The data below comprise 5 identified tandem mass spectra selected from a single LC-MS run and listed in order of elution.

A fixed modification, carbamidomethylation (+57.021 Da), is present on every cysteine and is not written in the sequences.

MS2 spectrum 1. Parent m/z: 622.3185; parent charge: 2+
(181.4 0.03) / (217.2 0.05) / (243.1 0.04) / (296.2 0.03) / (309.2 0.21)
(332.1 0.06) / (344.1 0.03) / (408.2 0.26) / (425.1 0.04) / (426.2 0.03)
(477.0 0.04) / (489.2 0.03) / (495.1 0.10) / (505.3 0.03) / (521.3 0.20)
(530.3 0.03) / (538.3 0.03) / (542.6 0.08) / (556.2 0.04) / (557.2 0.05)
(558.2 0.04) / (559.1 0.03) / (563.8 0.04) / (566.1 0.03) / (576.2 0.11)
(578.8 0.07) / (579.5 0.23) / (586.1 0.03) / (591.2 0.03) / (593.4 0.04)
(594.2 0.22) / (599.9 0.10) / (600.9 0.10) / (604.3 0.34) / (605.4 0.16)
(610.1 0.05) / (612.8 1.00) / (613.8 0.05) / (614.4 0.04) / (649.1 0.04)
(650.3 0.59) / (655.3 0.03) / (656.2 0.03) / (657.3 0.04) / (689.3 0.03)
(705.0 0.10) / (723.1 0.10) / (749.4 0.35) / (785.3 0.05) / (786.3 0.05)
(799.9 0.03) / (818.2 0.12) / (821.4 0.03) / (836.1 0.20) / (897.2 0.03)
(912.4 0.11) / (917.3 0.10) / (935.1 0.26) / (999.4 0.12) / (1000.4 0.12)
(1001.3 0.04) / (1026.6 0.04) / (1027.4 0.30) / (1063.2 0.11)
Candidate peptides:
#1 SEDYVELVQR(+6.02) [0.99]
Molecular formula: C47[13C]6H84N14O20
Precursor error: +3.0 ppm
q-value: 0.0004
From protein: Multifunctional procollagen lysine hydroxylase and glycosyltransferase LH3 (Plod3, Q9R0E1)
Species: Mus musculus
Matched peaks: 309.2 (y2+) | 332.1 (b3+) | 408.2 (y3+) | 477.0 (b4-H2O+) | 495.1 (b4+) | 521.3 (y4+) | 576.2 (b5-H2O+) | 578.8 (y9++) | 594.2 (b5+) | 612.8 (p-H2O++) | 650.3 (y5+) | 723.1 (b6+) | 749.4 (y6+) | 818.2 (b7-H2O+) | 836.1 (b7+) | 912.4 (y7+) | 917.3 (b8-H2O+) | 1027.4 (y8+)

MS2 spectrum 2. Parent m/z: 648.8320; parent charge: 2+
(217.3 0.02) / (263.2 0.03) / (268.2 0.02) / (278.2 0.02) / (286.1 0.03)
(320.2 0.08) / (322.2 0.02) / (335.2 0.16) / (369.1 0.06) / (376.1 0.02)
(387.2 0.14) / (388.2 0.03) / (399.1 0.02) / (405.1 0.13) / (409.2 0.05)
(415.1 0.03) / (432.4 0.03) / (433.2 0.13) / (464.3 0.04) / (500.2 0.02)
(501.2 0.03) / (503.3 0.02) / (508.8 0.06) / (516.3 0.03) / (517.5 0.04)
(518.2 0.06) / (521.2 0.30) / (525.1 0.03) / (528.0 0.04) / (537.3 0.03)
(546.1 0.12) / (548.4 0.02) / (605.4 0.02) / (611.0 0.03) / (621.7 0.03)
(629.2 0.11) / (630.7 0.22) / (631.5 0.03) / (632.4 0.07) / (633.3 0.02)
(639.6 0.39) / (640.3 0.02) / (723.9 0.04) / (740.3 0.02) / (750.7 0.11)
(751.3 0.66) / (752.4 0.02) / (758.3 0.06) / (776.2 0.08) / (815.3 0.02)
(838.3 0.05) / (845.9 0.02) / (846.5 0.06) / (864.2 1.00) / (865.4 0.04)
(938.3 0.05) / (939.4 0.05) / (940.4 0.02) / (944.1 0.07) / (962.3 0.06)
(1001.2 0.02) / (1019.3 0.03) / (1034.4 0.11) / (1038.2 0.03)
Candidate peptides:
#1 FDGILTEGEGPR(+6.02) [0.99]
Molecular formula: C50[13C]6H87N15O20
Precursor error: +3.2 ppm
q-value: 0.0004
From protein: ERO1-like protein alpha (Ero1a, Q8R180)
Species: Mus musculus
Matched peaks: 263.2 (b2+) | 278.2 (y2+) | 320.2 (b3+) | 335.2 (y3+) | 405.1 (a4+) | 415.1 (b4-H2O+) | 433.2 (b4+) | 464.3 (y4+) | 518.2 (a5+) | 521.2 (y5+) | 546.1 (b5+) | 629.2 (b6-H2O+) | 639.6 (p-H2O++) | 751.3 (y7+) | 752.4 (y7+ M+1) | 758.3 (b7-H2O+) | 776.2 (b7+) | 815.3 (b8-H2O+) | 864.2 (y8+) | 865.4 (y8+ M+1) | 962.3 (b9+) | 1019.3 (b10+) | 1034.4 (y10+)

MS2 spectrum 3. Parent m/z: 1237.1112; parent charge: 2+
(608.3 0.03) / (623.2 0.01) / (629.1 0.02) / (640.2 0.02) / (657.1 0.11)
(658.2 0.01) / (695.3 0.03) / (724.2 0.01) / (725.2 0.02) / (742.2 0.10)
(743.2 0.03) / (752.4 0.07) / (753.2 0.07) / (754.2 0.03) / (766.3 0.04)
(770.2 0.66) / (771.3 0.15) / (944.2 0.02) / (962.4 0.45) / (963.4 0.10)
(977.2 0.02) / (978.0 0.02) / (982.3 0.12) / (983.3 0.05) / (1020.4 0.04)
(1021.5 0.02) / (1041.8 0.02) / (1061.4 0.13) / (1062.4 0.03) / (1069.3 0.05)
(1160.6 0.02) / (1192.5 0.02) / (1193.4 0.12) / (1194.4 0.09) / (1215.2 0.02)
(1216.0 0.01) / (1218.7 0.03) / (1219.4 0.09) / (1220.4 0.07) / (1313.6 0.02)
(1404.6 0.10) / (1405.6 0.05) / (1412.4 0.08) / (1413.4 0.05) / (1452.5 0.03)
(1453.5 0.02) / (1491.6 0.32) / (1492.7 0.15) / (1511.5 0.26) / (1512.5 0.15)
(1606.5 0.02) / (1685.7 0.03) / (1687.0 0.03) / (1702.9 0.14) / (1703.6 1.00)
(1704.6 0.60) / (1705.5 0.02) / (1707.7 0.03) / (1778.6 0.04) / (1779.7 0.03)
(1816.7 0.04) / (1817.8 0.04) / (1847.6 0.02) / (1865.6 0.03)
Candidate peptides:
#1 FNEEHIPDSPFVVPVASPSGDAR(+6.02) [0.99]
Molecular formula: C104[13C]6H163N29O36
Precursor error: +2.5 ppm
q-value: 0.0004
From protein: Filamin-A (Flna, Q8BTM8)
Species: Mus musculus
Matched peaks: 608.3 (y6+) | 657.1 (b5+) | 658.2 (b5+ M+1) | 695.3 (y7+) | 742.2 (a6+) | 753.2 (b6-NH3+) | 754.2 (b6-NH3+ M+1) | 766.3 (y8+) | 770.2 (b6+) | 771.3 (b6+ M+1) | 962.4 (y10+) | 963.4 (y10+ M+1) | 982.3 (b8+) | 983.3 (b8+ M+1) | 1061.4 (y11+) | 1062.4 (y11+ M+1) | 1069.3 (b9+) | 1404.6 (y14+) | 1405.6 (y14+ M+1) | 1412.4 (b12+) | 1413.4 (b12+ M+1) | 1491.6 (y15+) | 1492.7 (y15+ M+1) | 1511.5 (b13+) | 1512.5 (b13+ M+1) | 1685.7 (y17-H2O+) | 1703.6 (y17+) | 1704.6 (y17+ M+1) | 1707.7 (b15+) | 1778.6 (b16+) | 1779.7 (b16+ M+1) | 1816.7 (y18+) | 1817.8 (y18+ M+1)

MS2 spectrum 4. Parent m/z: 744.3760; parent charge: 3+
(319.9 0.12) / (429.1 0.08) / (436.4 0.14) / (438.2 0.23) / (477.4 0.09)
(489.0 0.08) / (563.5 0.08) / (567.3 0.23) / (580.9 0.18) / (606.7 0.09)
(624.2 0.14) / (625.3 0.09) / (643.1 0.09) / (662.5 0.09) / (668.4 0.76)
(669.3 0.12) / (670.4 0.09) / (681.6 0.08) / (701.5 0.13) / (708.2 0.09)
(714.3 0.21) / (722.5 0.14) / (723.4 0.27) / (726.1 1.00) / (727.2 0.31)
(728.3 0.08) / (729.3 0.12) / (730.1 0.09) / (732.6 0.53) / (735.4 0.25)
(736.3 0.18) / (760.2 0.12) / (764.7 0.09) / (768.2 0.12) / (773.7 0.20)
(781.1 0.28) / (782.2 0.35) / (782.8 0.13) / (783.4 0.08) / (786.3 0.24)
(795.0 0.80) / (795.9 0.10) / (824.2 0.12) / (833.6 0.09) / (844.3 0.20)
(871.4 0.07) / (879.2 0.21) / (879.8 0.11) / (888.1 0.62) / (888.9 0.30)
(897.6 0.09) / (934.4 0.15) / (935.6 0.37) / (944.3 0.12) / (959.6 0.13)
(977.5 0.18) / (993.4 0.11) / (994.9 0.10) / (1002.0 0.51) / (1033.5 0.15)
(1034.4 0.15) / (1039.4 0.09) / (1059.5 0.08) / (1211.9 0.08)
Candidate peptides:
#1 LDDLSVLDLSHNQLTECPR(+6.02) [0.99]
Molecular formula: C87[13C]6H153N27O34S
Precursor error: +3.0 ppm
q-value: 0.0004
From protein: Protein flightless-1 homolog (Flii, Q9JJ28)
Species: Mus musculus
Matched peaks: 429.1 (a4+) | 438.2 (y3+) | 563.5 (y14+++) | 567.3 (y4+) | 580.9 (y9++) | 624.2 (y10++ or y16-H2O+++) | 668.4 (y5+) | 669.3 (y5+ M+1) | 726.1 (b13++) | 782.2 (b14++) | 795.0 (y13++) | 844.3 (y14++) | 871.4 (b8+) | 888.1 (y15++) | 897.6 (b16++) | 935.6 (y16-H2O++) | 977.5 (b17++) | 1002.0 (y17++) | 1059.5 (y18++)

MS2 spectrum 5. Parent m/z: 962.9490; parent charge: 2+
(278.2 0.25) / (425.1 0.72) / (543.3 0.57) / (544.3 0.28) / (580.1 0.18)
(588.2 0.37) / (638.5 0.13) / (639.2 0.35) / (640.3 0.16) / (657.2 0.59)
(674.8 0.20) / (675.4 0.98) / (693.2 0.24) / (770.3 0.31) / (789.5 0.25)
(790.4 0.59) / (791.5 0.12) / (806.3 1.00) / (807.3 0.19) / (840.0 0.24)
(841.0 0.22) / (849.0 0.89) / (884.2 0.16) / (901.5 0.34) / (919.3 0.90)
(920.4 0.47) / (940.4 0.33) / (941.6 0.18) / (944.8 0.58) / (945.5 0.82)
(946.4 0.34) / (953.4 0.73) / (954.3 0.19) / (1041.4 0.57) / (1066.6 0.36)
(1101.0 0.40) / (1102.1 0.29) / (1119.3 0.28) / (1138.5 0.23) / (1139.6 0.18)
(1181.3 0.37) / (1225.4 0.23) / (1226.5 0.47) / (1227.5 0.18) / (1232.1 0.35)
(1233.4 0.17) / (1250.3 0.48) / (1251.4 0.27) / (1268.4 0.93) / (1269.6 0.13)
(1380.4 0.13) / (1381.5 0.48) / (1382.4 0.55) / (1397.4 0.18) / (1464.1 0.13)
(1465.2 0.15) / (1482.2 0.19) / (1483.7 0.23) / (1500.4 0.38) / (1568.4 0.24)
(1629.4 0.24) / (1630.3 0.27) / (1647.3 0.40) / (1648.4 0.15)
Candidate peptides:
#1 EVQGNESDLFMSYFPR(+6.02) [0.99]
Molecular formula: C79[13C]6H123N21O28S
Precursor error: +3.4 ppm
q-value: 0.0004
From protein: Macrophage-capping protein (Capg, P24452)
Species: Mus musculus
Matched peaks: 278.2 (y2+) | 425.1 (y3+) | 588.2 (y4+) | 639.2 (b6-H2O+) | 640.3 (b6-H2O+ M+1) | 657.2 (b6+) | 675.4 (y5+) | 806.3 (y6+) | 807.3 (y6+ M+1) | 840.0 (y14-H2O++) | 849.0 (y14++) | 953.4 (y7+) | 1066.6 (y8+) | 1119.3 (b10+) | 1181.3 (y9+) | 1233.4 (b11-NH3+) | 1250.3 (b11+) | 1251.4 (b11+ M+1) | 1268.4 (y10+) | 1269.6 (y10+ M+1) | 1397.4 (y11+) | 1500.4 (b13+) | 1568.4 (y13+)

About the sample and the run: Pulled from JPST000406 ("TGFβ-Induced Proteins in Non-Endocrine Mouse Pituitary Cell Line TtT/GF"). Organism: Mus musculus. Digestion enzyme: trypsin. The experiment used LTQ Orbitrap as its mass spectrometer. Expect fragment mass errors of up to 0.5 m/z.